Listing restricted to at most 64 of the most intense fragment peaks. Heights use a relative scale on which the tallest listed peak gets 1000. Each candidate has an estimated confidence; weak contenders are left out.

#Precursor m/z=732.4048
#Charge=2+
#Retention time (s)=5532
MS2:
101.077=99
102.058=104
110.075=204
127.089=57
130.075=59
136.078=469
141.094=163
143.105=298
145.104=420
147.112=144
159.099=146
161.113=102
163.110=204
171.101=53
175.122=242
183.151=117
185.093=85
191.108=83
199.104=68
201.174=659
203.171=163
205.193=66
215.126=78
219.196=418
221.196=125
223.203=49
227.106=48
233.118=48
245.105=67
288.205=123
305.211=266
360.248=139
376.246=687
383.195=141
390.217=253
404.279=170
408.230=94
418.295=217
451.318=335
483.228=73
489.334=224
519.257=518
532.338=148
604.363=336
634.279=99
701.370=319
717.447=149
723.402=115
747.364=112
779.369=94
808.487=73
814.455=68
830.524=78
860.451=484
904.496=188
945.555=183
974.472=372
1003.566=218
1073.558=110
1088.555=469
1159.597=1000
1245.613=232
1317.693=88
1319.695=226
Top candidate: [iTRAQ8plex]-AIDLIDEAGSR (0.99)
Modified residues: an iTRAQ 8-plex tag on the N-terminus; Precursor mass error: +1.1 ppm; Cleavages seen: 8 of 10; Order taken from the database: A8-S10
Peak annotations: 175.122 [y1] | 390.217 [y4] | 519.257 [y5] | 634.279 [y6] | 747.364 [y7] | 860.451 [y8] | 1088.555 [y10] | 376.246 [b1] | 489.334 [b2] | 604.363 [b3] | 717.447 [b4] | 830.524 [b5] | 945.555 [b6] | 723.402 [p-18^2+] | 305.211 [whole tag]

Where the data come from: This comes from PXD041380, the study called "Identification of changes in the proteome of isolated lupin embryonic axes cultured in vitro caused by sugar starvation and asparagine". The study covers Lupinus albus and Lupinus mutabilis. The proteins were cleaved with trypsin. Mass spectrometer: Q Exactive.